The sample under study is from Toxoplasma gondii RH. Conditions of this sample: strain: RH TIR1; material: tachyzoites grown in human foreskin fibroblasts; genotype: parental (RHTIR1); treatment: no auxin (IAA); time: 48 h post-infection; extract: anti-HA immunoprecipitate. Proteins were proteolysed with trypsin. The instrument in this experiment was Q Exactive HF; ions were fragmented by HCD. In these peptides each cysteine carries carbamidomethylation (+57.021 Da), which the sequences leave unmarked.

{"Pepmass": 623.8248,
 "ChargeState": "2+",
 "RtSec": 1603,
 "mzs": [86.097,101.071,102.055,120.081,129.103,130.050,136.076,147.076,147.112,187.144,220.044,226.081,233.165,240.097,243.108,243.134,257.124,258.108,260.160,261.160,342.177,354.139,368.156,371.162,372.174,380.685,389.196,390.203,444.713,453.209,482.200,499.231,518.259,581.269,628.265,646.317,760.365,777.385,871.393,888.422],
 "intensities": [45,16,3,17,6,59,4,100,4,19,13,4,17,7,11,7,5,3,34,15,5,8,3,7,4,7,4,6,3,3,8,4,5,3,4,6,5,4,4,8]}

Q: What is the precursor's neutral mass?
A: 1245.635 Da = 2 × (m/z − 1.00728).

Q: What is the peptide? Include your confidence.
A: FLEQQNQVLQ 0.99

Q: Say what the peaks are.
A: imm L/I (86.097); imm Q (101.071); imm E (102.055); imm F (120.081); y1-NH3 (130.050); y1 (147.076); a2 (233.165); internal EQ-H2O (240.097); internal QN (243.108); y2-NH3 (243.134); internal QQ (257.124); internal EQ (258.108); y2 (260.160); b2 (261.160); internal NQV (342.177); b3 (390.203); b4 (518.259); b5 (646.317); b6 (760.365); b7-NH3 (871.393); b7 (888.422)

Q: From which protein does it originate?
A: Keratin, type II cytoskeletal 2 epidermal (KRT2, P35908, Homo sapiens), residues 198 to 207; number of other genes with the same peptide: 1.

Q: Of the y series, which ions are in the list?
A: y1 and y2.